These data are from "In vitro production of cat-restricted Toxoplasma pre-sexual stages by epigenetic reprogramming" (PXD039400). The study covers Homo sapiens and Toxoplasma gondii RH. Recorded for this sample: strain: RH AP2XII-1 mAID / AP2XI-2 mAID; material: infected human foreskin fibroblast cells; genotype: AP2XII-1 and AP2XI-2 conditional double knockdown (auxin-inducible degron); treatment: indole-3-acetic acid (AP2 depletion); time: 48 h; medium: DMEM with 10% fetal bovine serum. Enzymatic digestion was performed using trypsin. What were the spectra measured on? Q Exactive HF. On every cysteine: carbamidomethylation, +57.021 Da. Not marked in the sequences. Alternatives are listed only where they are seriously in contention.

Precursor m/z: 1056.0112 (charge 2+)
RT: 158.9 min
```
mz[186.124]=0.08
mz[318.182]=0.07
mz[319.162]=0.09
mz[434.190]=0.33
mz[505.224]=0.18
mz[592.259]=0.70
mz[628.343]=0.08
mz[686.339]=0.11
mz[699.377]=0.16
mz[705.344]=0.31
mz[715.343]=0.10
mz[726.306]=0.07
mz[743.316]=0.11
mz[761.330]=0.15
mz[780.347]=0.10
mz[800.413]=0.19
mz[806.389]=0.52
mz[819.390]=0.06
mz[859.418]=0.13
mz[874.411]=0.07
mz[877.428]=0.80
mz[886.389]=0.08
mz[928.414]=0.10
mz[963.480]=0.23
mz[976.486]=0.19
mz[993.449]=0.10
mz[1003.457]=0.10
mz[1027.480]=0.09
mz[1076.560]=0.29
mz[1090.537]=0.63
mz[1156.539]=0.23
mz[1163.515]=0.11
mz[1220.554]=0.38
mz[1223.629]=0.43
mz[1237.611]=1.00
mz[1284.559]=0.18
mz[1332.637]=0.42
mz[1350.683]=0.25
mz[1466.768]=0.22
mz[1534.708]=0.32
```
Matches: {"NVTTSEEIFNVATISAN[Deamidated]GDK": "near certain, 98%"}
PTMs: deamidation on N17
Molecular formula: C89H143N23O36
Error: +0.6 ppm
Bonds covered: 11 of 19
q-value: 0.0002
Taxon: Toxoplasma gondii
Measured neutral mass: 2110.008 Da
Peak labels: 186.12 -> a2, 319.16 -> y3, 434.19 -> y4, 505.22 -> y5, 592.26 -> y6, 705.34 -> y7, 743.32 -> b7-H2O, 761.33 -> b7, 806.39 -> y8, 859.42 -> y9-H2O, 874.41 -> b8, 877.43 -> y9, 976.49 -> y10, 1003.46 -> b9-H2O, 1090.54 -> y11, 1237.61 -> y12, 1350.68 -> y13